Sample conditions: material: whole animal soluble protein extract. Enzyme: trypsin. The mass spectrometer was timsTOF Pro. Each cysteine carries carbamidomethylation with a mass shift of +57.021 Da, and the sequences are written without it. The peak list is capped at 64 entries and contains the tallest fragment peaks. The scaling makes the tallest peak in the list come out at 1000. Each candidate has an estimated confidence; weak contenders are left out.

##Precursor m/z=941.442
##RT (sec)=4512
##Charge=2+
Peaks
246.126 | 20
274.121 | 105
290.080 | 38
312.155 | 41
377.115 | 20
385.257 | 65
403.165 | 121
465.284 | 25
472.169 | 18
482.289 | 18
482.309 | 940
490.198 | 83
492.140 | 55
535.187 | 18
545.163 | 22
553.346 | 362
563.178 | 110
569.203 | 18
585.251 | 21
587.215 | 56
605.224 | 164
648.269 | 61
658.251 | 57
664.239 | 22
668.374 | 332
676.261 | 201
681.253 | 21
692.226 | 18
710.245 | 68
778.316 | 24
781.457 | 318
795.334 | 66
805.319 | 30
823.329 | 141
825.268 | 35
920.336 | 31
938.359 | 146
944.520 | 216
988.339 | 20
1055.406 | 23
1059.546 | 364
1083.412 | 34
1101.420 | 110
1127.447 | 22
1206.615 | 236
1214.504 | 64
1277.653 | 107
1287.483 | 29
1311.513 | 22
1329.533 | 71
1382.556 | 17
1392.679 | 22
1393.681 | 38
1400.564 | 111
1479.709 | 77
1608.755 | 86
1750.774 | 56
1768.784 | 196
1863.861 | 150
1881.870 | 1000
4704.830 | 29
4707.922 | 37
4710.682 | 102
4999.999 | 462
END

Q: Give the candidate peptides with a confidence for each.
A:
  ICESDAFDYLDAPPIR [0.99]

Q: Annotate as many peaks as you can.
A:
a2: 246.13
b2: 274.12
internal CE: 290.08
internal CES: 377.12
y3: 385.26
b3: 403.17
y4-NH3: 465.28
y4: 482.31
b4: 490.20
internal CESD: 492.14
y5: 553.35
b5-H2O: 587.22
b5: 605.22
a6: 648.27
b6-H2O: 658.25
y6: 668.37
b6: 676.26
y7: 781.46
a7: 795.33
b7-H2O: 805.32
b7: 823.33
b8: 938.36
y8: 944.52
y9: 1059.55
b9-H2O: 1083.41
b9: 1101.42
y10: 1206.62
b10: 1214.50
y11: 1277.65
b11-H2O: 1311.51
b11: 1329.53
b12-H2O: 1382.56
y12: 1392.68
b12: 1400.56
y13: 1479.71
y14: 1608.76
y15-H2O: 1750.77
y15: 1768.78
prec: 1881.87

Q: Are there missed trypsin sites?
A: None.

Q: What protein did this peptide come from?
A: Pyruvate dehydrogenase E1 component subunit beta (EDS130_LOCUS19250, A0A814N0G4, Adineta ricciae), residues 337 to 352 (shared; other genes: 4).

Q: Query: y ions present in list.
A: y3, y4, y5, y6, y7, y8, y9, y10, y11, y12, y13, y14 and y15.

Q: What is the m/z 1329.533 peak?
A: The signal at m/z 1329.533 corresponds to b11, namely the first 11 residues (ICESDAFDYLD), charge 1+.